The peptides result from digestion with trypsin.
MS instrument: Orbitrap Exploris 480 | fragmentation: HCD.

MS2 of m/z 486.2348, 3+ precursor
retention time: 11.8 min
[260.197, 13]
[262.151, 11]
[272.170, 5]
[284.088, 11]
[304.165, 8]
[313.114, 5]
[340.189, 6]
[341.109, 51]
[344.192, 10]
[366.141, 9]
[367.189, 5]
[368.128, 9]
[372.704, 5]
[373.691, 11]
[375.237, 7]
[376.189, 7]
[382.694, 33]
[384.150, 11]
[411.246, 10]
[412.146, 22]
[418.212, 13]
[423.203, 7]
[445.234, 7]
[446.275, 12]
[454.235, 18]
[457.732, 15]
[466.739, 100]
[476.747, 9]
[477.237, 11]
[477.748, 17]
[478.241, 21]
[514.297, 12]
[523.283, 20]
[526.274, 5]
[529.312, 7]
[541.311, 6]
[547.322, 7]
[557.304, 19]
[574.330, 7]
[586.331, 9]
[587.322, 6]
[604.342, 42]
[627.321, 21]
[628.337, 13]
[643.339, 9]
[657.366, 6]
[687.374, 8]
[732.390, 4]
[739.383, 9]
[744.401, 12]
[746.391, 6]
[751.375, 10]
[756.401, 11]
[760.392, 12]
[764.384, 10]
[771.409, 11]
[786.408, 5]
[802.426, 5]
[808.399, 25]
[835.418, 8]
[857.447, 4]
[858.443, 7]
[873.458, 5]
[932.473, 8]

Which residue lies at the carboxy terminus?
R (arginine).

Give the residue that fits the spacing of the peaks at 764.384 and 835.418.
They sit 71.034 apart, and that matches alanine (A) (residue mass 71.037).

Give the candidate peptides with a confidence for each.
(-17.03)-QGDGAIPAHTDHVR (confidence 99%)

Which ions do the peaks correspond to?
411.246 y3; 526.274 y4; 627.321 y5; 764.384 y6; 382.694 y6++; 835.418 y7; 418.212 y7++; 932.473 y8; 466.739 y8++; 523.283 y9++; 284.088 b3; 341.109 b4; 412.146 b5; 373.691 y6-H2O++; 457.732 y8-H2O++; 313.114 a4; 384.150 a5
Looks chimeric with: YGM(+15.99)GTAISR, 2+, precursor 486.23. Ions: 262.151 y2; 368.128 b3; 375.237 y3; 446.275 y4; 547.322 y5; 604.342 y6; 751.375 y7; 808.399 y8